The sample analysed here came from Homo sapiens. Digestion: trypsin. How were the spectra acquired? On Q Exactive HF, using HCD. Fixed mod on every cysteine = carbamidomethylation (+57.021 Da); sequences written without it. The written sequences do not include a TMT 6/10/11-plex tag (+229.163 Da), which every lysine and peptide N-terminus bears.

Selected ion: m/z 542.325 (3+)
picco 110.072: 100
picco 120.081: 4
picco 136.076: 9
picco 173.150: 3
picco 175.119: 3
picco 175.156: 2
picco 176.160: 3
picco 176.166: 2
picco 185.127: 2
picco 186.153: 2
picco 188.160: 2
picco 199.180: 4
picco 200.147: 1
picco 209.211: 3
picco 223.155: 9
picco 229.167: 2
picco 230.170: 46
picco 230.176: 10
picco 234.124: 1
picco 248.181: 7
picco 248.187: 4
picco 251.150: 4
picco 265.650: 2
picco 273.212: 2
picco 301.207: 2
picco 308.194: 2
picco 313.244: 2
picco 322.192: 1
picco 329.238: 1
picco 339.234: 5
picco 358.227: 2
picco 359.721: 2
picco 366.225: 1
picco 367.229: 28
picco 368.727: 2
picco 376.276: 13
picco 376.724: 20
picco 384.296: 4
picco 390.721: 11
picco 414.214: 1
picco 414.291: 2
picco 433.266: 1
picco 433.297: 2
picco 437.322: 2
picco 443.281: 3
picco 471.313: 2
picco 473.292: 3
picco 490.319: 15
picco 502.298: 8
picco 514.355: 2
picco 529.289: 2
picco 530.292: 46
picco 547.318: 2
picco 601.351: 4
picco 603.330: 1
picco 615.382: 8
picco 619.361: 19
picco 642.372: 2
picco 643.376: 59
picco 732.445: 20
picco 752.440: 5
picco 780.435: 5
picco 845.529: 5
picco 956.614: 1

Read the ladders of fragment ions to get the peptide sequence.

With m/z 542.325 and charge 3+, the precursor has a neutral mass of 1623.953 Da.

y ladder, starting at 19.018 for water plus a proton, read from the C-terminus:
y1 376.276: +357.258 = K(+229.16)
y2 490.319: +114.043 = N
y3 619.361: +129.042 = E
y4 732.445: +113.084 = L/I
y5 845.529: +113.084 = L/I
Final y -> MH+: 779.43 = an unresolved gap

From the N-terminus, the b series, with one proton (1.007) as its origin:
b1 367.229: +366.222 = H with the terminal +229.16
b2 530.292: +163.063 = Y
b3 643.376: +113.084 = L/I
b4 780.435: +137.059 = H

Matched peptide: HYLHIIENK. Calculated mass: 1623.950 Da. The mass differences alone cannot distinguish L from I.

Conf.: near certain, 99%
Labelled peaks: {"110.07": "H immonium", "643.38": "b(3)", "530.29": "b(2)", "230.17": "tag ion", "367.23": "b(1)", "732.45": "y(4)", "619.36": "y(3)", "490.32": "y(2)", "376.28": "y(1)", "390.72": "b(4)++", "223.16": "LH-CO internal", "136.08": "Y immonium", "502.30": "a(2)", "615.38": "a(3)", "780.44": "b(4)", "752.44": "a(4)", "339.23": "a(1)", "845.53": "y(5)", "601.35": "y(3)-H2O", "251.15": "LH internal", "473.29": "y(2)-NH3", "265.65": "b(2)++", "414.21": "YLH internal", "322.19": "b(3)++"}